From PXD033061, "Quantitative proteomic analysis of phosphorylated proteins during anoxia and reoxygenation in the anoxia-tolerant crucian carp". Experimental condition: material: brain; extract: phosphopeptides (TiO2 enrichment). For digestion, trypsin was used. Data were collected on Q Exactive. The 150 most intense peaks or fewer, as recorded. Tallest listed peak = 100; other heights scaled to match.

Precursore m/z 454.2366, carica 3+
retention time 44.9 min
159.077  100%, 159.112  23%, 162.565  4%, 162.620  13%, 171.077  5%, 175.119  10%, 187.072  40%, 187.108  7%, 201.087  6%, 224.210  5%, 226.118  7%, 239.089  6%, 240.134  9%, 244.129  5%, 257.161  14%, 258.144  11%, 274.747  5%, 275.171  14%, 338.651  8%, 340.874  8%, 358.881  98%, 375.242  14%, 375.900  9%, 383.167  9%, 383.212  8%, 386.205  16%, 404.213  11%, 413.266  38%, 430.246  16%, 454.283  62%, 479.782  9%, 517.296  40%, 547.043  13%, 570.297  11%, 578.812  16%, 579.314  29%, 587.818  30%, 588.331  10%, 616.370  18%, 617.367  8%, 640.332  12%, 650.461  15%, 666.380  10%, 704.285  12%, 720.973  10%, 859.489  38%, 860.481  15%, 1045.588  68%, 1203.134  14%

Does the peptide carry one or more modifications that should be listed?
No, none to report.

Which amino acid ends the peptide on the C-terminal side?
K, lysine.

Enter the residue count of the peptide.
Peptide length = 12 residues.

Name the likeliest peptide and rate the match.
DAESVDKVLEQK
Est. probability: 0.99
Also possible: -

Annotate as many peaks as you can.
y2	275.171
y3	404.213
y4	517.296
y5	616.370
y7	859.489
y7²⁺	430.246
y8²⁺	479.782
y9	1045.588
y10²⁺	587.818
b2	187.072
y2-H2O	257.161
y2-NH3	258.144
y3-H2O	386.205
y10-H2O²⁺	578.812
a2	159.077
int SV-CO	159.112
int SV	187.108
int AE	201.087
int DK	244.129
y5 isotope	617.367

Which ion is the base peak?
m/z 159.077 is identified as a2, representing the first 2 residues (DA), charge 1+, minus CO.

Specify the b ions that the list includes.
b2.

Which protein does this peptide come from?
Heterogeneous nuclear ribonucleoprotein A/B (LOC113039108, A0A6P6IZR2, Carassius auratus), residues 98 to 109.

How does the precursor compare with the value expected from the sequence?
Since the calculated m/z is 454.2367, the error works out to -0.1 ppm.